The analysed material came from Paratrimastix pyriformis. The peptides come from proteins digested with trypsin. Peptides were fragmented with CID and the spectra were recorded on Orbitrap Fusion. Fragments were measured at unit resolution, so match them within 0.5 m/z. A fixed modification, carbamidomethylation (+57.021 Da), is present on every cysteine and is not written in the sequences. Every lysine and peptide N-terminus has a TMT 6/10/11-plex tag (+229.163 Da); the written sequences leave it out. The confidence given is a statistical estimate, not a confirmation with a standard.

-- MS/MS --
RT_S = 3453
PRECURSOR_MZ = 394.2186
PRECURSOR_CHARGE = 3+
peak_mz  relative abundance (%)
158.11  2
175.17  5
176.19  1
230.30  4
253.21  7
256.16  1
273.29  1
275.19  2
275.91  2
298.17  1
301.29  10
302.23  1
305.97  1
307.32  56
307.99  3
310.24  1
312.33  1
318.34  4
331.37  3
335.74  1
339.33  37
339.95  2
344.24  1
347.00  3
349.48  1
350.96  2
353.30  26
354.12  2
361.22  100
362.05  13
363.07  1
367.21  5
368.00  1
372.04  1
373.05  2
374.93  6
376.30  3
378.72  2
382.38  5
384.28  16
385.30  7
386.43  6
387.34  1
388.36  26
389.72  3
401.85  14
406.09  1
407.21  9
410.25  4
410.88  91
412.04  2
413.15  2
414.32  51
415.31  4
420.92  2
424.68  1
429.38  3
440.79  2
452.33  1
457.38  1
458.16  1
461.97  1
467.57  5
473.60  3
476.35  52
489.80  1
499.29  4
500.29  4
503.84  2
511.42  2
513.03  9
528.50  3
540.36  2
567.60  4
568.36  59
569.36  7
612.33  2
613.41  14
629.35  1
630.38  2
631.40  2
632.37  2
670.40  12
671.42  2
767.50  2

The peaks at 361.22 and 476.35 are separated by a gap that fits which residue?
The gap amounts to 115.13; the matching residue is aspartate (D) at residue mass 115.03.

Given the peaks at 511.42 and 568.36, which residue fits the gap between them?
The residue matching the gap of 56.94 is glycine (G), residue mass 57.02.

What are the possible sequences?
ALPGHDWR [0.99]

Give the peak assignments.
y(1) 175.17; y(2) 361.22; y(3) 476.35; y(4) 613.41; y(4)²⁺ 307.32; y(5) 670.40; y(6) 767.50; y(6)²⁺ 384.28; b(1) 301.29; b(2) 414.32; b(3) 511.42; b(4) 568.36; b(5)²⁺ 353.30; b(6)²⁺ 410.88; b(7)²⁺ 503.84; b(6)-H2O²⁺ 401.85; precursor-H2O³⁺ 388.36; y(2) iso1 362.05; b(2) iso1 415.31; b(4) iso1 569.36; y(5) iso1 671.42

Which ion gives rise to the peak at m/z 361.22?
m/z 361.22 is y(2): the last 2 residues (WR), charge 1+.

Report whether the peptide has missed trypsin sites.
No.

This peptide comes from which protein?
Zinc-binding protein (PAPYR_12301, A0ABQ8U238), residues 424 to 431.

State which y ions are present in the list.
y1, y2, y3, y4, y5 and y6.